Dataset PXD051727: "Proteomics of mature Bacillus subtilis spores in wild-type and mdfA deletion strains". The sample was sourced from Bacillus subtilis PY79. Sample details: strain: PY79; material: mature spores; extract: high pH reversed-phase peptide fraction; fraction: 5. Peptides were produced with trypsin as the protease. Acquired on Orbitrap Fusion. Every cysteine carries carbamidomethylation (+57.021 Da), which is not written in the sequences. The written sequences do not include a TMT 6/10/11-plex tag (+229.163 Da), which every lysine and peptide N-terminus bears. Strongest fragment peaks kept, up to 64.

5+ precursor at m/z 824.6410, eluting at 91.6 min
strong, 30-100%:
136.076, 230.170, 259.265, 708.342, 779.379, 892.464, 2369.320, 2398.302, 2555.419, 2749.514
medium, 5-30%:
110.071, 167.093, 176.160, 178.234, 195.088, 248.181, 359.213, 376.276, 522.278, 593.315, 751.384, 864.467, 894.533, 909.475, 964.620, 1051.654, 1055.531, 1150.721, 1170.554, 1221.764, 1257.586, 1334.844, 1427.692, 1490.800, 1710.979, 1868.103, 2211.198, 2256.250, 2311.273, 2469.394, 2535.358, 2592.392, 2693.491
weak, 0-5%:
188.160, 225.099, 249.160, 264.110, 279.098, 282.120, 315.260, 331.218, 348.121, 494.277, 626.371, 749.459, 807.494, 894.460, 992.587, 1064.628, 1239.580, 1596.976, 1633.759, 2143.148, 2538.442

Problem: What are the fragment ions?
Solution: 110.071 -> imm H; 136.076 -> imm Y; 167.093 -> GH-CO internal; 195.088 -> GH internal; 225.099 -> HS internal; 230.170 -> intact tag; 264.110 -> GHS-H2O internal; 279.098 -> YD internal; 282.120 -> GHS internal; 331.218 -> a1; 359.213 -> b1; 376.276 -> y1; 522.278 -> b2; 593.315 -> b3; 708.342 -> b4; 749.459 -> y10 2+; 751.384 -> a5; 779.379 -> b5; 864.467 -> a6; 892.464 -> b6; 964.620 -> y5; 1051.654 -> y6; 1055.531 -> b7; 1150.721 -> y7; 1170.554 -> b8; 1221.764 -> y8; 1239.580 -> b9-H2O; 1257.586 -> b9; 1334.844 -> y9; 1427.692 -> b11; 1596.976 -> y11; 1633.759 -> b13-H2O; 1868.103 -> y13; 2143.148 -> y15; 2256.250 -> y16; 2369.320 -> y17; 2555.419 -> y19; 2749.514 -> y21

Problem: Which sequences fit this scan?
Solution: {"EYADALYDSLGHSVLICDRDVYIAVSGSSKK": "very strong, 99%"}

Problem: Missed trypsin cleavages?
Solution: Cleavage did not occur after R19 and K30; the total is 2.